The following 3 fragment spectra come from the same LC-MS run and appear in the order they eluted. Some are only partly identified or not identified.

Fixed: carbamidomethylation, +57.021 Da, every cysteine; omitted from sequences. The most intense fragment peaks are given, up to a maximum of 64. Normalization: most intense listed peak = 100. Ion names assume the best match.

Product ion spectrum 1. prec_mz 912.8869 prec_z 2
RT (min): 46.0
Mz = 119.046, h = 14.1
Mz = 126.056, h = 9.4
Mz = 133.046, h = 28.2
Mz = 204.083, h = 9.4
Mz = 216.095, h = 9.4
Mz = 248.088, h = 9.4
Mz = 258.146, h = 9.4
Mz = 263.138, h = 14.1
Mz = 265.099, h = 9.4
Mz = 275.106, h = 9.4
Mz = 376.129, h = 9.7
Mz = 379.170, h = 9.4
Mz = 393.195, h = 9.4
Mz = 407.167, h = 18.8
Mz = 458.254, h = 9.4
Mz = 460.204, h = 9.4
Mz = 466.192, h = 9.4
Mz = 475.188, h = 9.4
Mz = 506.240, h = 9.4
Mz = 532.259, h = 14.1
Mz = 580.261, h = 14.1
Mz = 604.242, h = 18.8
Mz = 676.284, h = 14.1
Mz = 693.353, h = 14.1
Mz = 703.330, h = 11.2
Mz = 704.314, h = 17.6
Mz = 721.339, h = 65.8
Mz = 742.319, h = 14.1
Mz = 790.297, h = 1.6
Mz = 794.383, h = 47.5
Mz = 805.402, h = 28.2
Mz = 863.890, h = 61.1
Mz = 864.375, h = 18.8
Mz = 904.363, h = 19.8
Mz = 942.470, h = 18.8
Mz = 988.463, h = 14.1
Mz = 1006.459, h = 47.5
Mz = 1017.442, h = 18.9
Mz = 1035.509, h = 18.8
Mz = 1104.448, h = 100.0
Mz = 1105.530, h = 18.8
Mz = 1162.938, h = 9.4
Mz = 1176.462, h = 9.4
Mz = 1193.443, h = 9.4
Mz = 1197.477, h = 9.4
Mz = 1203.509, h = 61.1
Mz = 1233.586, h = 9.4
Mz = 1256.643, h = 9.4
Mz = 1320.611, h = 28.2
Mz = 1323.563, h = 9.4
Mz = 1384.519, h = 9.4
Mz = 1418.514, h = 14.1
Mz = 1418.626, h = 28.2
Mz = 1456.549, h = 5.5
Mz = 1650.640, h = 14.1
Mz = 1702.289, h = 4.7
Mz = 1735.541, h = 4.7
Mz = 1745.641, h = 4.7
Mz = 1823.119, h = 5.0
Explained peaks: 393.195: y3 +M(+15.99)AR | 790.297: y6 +S(+79.97)TE | 1017.442: y8 +NL | 1104.448: y9 +S | 1203.509: y10 +V | 1418.626: y12 +SQ | 407.167: b3 +VFC | 721.339: b6 +SQV | 1035.509: b9 +SNL | 1650.640: b14 | 805.402: y7-H3PO4 | 460.204: y8-H3PO4²⁺ | 1006.459: y9-H3PO4 | 1105.530: y10-H3PO4 | 1233.586: y11-H3PO4 | 1320.611: y12-H3PO4 | 604.242: b5-H2O | 703.330: b6-H2O | 704.314: b6-NH3 | 379.170: a3 | 693.353: a6 | 863.890: p-H3PO4²⁺ | 904.363: p-NH3²⁺ | 216.095: int. SQ | 376.129: int. CSQ | 133.046: imm. C(cam)
Suggested sequence: VFCSQVSNLS(+79.97)TEM(+15.99)AR, probability 55%; VFCSQVSNLST(+79.97)EM(+15.99)AR, probability 45%

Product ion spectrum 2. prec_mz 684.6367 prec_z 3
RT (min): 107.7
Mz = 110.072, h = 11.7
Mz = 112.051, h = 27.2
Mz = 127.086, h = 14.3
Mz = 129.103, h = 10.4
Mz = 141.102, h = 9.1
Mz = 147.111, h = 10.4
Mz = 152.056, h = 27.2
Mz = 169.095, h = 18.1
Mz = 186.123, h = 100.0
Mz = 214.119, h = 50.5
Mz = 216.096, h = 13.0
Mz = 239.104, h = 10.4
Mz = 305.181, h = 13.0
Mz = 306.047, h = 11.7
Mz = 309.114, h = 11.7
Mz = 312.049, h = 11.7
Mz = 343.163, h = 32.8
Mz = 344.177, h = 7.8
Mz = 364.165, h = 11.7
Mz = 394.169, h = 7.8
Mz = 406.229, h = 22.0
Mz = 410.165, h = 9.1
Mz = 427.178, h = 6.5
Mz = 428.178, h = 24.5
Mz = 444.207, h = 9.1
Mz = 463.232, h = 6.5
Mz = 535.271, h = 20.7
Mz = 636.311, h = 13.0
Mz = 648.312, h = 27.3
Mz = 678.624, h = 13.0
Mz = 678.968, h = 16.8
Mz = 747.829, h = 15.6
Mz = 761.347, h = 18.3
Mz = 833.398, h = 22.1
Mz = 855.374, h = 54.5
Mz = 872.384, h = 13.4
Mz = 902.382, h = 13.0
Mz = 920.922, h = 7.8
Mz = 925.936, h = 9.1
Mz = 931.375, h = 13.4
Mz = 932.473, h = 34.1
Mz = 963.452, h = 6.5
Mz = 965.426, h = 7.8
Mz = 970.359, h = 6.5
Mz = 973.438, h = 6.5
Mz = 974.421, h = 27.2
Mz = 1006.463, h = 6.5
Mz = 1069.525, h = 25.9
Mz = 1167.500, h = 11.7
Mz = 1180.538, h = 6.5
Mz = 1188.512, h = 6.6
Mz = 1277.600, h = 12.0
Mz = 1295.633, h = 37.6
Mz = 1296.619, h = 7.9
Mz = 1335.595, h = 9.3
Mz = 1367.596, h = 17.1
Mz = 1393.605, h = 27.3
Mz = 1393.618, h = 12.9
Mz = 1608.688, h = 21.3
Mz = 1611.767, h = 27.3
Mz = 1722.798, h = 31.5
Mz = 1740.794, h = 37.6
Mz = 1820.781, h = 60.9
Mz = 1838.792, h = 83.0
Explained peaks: 147.111: y1 +K | 305.181: y3 +SA | 406.229: y4 +T | 535.271: y5 +E | 636.311: y6 +T | 931.375: y8 +S(+79.97)Q | 1167.500: y10 +HV | 1393.605: y12 +PE | 747.829: y13²⁺ +T | 1608.688: y14 +N | 855.374: y15²⁺ +T | 1838.792: y16 +E | 214.119: b2 +NV | 343.163: b3 +E | 444.207: b4 +T | 129.103: y1-H2O | 833.398: y8-H3PO4 | 932.473: y9-H3PO4 | 1069.525: y10-H3PO4 | 1295.633: y12-H3PO4 | 648.312: y12-H3PO4²⁺ | 1611.767: y15-H3PO4 | 1740.794: y16-H3PO4 | 1820.781: y16-H2O | 427.178: b4-NH3 | 186.123: a2 | 678.624: p-H2O³⁺ | 678.968: p-NH3³⁺ | 216.096: int. TN | 364.165: int. PEH | 463.232: int. PEHV | 110.072: imm. H | 1296.619: y12-H3PO4 M+1
Suggested sequence: NVETNTPEHVS(+79.97)QTETSAK, probability 95%
Mods: phosphorylation on S11; Calculated mass: 2050.8845 Da

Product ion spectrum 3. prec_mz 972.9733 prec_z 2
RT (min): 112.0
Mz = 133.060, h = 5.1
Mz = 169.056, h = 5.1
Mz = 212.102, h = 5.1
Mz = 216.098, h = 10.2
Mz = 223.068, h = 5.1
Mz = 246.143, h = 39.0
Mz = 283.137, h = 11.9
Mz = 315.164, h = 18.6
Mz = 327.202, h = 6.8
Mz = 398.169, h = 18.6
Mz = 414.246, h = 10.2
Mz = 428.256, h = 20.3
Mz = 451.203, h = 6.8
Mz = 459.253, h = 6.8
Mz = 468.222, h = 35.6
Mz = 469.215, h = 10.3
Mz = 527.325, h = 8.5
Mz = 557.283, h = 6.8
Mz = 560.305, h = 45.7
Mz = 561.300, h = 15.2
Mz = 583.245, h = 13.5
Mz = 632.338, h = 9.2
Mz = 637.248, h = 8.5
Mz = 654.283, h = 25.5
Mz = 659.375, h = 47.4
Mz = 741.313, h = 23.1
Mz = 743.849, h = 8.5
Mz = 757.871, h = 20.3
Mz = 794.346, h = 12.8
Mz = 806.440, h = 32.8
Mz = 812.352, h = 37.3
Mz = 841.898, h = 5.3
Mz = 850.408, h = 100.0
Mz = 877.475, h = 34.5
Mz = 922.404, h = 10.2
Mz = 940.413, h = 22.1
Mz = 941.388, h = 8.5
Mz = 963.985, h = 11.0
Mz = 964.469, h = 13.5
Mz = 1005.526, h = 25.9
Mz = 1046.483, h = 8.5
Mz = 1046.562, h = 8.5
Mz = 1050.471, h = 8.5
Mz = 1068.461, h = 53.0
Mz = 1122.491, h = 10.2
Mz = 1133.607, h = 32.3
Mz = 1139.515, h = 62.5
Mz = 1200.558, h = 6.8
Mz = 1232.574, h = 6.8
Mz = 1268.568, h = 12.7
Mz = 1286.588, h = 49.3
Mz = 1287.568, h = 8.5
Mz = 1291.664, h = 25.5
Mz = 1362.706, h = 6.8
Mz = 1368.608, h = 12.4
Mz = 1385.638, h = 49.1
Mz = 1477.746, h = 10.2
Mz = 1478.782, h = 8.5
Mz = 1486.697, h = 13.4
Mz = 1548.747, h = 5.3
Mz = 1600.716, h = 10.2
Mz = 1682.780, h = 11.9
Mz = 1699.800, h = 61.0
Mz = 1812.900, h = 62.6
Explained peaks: none made
Suggested sequence: none found

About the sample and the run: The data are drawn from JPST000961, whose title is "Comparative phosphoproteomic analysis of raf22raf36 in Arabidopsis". Sample origin: Arabidopsis thaliana. The study examines how the Raf-like kinases Raf36 and Raf22, which act downstream of SnRK2 kinases, shape abscisic acid (ABA) signalling in Arabidopsis. Phosphoproteomes of wild-type and raf22raf36-1 double mutant plants were compared to find proteins phosphorylated downstream of these kinases. Protease for the digest: trypsin. The mass spectrometer used for acquisition was TripleTOF 5600.